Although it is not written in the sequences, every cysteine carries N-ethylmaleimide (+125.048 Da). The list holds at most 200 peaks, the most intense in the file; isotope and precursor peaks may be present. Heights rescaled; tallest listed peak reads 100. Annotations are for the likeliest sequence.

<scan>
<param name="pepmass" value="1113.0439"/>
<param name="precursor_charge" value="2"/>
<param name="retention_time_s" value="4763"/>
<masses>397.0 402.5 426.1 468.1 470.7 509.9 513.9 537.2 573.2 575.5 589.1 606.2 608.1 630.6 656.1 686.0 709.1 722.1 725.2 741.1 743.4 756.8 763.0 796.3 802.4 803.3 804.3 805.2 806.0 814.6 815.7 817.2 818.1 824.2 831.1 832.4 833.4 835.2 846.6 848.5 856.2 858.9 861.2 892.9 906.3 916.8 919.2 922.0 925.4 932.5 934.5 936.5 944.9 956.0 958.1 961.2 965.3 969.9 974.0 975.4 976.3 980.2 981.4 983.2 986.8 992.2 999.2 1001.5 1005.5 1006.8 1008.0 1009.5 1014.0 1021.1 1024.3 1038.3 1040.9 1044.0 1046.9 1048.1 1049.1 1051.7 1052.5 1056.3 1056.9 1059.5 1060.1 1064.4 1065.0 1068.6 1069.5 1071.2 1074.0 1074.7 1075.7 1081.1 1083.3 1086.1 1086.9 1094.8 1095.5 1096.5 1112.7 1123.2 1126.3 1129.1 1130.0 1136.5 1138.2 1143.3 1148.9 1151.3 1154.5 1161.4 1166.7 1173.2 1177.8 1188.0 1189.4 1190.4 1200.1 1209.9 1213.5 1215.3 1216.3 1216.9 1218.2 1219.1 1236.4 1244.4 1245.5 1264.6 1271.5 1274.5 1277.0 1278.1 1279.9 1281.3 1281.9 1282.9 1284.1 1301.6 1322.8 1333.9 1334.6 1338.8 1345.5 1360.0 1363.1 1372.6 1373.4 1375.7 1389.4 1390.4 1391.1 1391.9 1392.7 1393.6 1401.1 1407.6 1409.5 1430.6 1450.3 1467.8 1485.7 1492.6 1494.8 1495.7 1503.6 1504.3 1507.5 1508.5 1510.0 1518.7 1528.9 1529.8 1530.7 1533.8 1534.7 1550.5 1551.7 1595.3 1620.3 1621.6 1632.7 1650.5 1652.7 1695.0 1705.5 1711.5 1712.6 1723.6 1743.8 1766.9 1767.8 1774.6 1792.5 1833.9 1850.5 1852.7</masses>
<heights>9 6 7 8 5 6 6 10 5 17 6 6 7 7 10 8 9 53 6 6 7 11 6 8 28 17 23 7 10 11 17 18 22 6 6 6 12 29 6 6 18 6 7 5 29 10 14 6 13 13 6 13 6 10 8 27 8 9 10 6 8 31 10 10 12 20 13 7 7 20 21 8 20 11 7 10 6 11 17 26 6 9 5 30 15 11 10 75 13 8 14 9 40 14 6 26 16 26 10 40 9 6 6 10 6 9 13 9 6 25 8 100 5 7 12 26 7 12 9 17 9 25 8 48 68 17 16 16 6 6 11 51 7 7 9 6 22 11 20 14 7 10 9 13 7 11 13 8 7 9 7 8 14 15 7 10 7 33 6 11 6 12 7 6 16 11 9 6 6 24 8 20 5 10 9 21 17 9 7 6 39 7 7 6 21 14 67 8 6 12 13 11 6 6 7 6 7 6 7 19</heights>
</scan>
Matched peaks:
573.2: b5
656.1: b6-H2O
722.1: y6
817.2: y7-H2O
835.2: y7
906.3: y8
961.2: b9
1056.3: y20^2+ or b10-H2O
1064.4: y10
1074.0: b10
1143.3: b11-H2O
1151.3: y11
1161.4: b11
1264.6: y12
1390.4: b14
1393.6: y13
1503.6: b15
1551.7: y15
1632.7: b16-H2O
1650.5: b16
1652.7: y16
1723.6: y17
1852.7: y18
Matches: {"IQMEATGTEISGTALFNNEAK": "99%"}
Elemental formula: C94H153N25O35S
Calculated monoisotopic mass: 2224.0682 Da
Mass error: +2.3 ppm
Bond coverage: 12 of 20
Precursor neutral mass: 2224.073 Da
Order not fixed by the main ion series: I1-M3, G7-T8, G12-T13, N17-K21

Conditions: The enzyme used for digestion was trypsin. MS instrument: Orbitrap Fusion Lumos | fragmentation: CID. The fragment scans are low resolution (about ±0.5 m/z).